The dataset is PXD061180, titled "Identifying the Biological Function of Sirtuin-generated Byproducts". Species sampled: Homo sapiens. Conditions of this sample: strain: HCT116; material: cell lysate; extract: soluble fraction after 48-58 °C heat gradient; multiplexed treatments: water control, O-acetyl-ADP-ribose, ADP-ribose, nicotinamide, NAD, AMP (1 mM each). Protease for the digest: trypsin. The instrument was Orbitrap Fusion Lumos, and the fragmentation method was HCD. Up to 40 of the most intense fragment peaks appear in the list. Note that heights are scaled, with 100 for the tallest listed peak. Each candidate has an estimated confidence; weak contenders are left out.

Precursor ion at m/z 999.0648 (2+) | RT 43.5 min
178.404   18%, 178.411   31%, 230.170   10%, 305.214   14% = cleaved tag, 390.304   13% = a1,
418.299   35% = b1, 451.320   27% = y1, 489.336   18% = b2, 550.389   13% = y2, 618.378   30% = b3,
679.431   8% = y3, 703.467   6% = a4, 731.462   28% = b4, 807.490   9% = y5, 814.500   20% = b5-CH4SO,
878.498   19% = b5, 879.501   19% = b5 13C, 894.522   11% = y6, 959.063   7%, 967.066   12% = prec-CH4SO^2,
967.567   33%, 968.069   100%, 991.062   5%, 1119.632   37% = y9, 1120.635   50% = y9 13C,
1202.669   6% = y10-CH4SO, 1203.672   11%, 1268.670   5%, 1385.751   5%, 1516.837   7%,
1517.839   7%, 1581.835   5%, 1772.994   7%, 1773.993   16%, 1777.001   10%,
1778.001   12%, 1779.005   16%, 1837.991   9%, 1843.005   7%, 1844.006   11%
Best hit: [+304.2071]-IAELM[+15.9949]PGASGAEVK[+304.2071], secure, 99%
Molecular formula: C75[13C]14H151N17[15N]4O27S
Calculated monoisotopic mass: 1996.1160 Da
Mass error: -0.5 ppm
Cleavages seen: 10 of 13
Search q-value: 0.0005
Protein: 26S proteasome regulatory subunit 8 (PSMC5, P62195)
Taxon: Homo sapiens
Observed mass: 1996.115 Da
Residues the ladder does not order: P6-A8, G10-A11